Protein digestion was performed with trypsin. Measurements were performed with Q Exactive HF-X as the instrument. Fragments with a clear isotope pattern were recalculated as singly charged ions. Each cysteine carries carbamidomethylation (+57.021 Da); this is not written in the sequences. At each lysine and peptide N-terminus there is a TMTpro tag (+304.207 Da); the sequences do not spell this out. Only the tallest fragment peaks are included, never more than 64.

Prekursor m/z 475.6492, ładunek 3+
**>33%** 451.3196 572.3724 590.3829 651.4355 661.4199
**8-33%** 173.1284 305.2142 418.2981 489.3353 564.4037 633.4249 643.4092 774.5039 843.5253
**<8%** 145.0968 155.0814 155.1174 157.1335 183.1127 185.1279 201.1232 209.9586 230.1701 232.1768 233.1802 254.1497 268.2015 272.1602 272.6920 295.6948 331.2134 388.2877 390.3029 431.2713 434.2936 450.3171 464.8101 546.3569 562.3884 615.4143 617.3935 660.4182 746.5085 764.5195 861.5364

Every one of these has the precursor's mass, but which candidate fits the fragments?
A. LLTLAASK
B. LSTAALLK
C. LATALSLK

Candidate C, LATALSLK. The number of matched b and y ions is 2 for A, 4 for B and 10 for C.

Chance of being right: 0.99
Peaks accounted for: 157.1335: internal AL-CO; 173.1284: internal LS-CO; 183.1127: internal LS-H2O; 185.1279: internal AL; 201.1232: internal LS; 254.1497: internal ALS-H2O; 272.1602: internal ALS; 305.2142: intact tag; 390.3029: a1; 418.2981: b1; 434.2936: y1-NH3; 451.3196: y1; 489.3353: b2; 562.3884: a3; 564.4037: y2; 572.3724: b3-H2O; 590.3829: b3; 633.4249: y3-H2O; 643.4092: b4-H2O; 651.4355: y3; 661.4199: b4; 746.5085: y4-H2O; 764.5195: y4; 774.5039: b5; 843.5253: b6-H2O; 861.5364: b6